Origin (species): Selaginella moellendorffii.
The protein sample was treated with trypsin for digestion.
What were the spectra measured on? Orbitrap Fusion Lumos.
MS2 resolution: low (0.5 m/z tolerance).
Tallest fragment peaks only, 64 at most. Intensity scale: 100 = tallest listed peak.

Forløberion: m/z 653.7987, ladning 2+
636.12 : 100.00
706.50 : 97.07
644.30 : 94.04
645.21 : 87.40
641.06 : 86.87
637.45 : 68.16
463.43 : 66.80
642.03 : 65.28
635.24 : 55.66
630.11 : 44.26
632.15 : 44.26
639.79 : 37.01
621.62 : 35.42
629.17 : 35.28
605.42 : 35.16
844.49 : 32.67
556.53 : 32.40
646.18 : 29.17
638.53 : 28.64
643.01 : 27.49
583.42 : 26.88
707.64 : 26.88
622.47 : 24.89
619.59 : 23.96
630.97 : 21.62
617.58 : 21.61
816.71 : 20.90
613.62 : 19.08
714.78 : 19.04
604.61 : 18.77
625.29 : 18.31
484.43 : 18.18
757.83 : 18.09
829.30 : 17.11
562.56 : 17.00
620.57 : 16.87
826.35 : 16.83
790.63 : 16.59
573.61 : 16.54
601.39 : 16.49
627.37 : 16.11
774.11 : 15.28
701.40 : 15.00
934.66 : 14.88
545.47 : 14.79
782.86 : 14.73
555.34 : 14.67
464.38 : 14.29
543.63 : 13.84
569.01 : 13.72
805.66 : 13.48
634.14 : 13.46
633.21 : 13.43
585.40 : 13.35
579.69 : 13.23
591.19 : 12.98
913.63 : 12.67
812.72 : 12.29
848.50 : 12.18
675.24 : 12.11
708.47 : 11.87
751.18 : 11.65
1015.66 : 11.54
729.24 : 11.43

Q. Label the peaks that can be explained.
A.
706.50: y8
463.43: y5
844.49: b8
583.42: b5-18
707.64: y8 isotope
619.59: y7
484.43: b4-18
562.56: y6
601.39: b5
934.66: y10
464.38: y5 isotope
805.66: y9
913.63: b9-18

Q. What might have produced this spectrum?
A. EDQEVSGVSGSGR - almost certain, 98%

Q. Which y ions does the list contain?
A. y5, y6, y7, y8, y9 and y10.

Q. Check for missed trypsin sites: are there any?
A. It has none.

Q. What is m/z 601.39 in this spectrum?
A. The m/z 601.39 peak is b5, meaning the first 5 residues (EDQEV), charge 1+.